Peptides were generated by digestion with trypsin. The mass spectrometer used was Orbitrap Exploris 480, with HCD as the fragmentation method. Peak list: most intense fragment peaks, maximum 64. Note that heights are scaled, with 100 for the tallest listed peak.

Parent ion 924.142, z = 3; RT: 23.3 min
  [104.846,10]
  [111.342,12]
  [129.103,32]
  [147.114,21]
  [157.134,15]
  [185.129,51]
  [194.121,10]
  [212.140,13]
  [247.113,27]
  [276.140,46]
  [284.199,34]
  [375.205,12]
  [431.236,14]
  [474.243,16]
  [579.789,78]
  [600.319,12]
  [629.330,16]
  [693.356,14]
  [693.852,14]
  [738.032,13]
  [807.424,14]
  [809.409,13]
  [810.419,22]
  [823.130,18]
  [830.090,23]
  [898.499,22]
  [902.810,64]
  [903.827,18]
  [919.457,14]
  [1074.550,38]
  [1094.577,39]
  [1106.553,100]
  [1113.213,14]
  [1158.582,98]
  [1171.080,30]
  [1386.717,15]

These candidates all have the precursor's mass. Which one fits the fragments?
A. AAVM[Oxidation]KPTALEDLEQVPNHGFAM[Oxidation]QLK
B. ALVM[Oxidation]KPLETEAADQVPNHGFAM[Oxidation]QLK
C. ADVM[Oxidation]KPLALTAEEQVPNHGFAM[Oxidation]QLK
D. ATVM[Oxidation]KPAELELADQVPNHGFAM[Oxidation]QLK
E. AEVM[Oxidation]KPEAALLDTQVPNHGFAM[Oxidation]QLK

B fits best.

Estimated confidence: secure
Fragment matches: 147.114 (y1), 810.419 (y7), 474.243 (y8²⁺), 1158.582 (y10), 579.789 (y10²⁺), 629.330 (y11²⁺), 1106.553 (y20²⁺), 185.129 (b2), 284.199 (b3), 431.236 (b4), 898.499 (b8), 600.319 (b11²⁺), 693.356 (b13²⁺), 129.103 (y1-H2O), 1094.577 (y10-CH4SO), 1074.550 (y20-CH4SO²⁺), 157.134 (a2), 902.810 (prec-CH4SO³⁺), 247.113 (VM[Oxidation] internal), 276.140 (M[Oxidation]K internal), 375.205 (VM[Oxidation]K internal), 693.852 (b13²⁺ M+1)